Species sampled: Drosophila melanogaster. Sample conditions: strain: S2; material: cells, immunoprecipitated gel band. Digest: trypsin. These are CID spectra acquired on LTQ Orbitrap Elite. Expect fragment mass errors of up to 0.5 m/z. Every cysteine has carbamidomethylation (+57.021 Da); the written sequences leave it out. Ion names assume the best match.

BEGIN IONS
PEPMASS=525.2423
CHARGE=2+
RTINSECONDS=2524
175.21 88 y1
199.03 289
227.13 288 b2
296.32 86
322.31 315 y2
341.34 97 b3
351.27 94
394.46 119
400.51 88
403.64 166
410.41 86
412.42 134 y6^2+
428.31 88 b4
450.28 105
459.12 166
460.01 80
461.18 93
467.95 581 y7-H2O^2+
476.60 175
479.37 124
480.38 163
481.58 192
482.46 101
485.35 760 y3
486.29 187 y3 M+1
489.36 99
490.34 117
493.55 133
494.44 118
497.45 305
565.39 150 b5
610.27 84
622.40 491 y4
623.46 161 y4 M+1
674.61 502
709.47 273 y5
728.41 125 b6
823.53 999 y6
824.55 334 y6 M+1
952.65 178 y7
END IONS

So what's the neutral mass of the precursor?
1048.470 Da. Working: subtract the proton mass 1.00728 from the m/z, then multiply by 2.

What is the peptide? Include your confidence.
PENSHYFR
ID confidence: 99%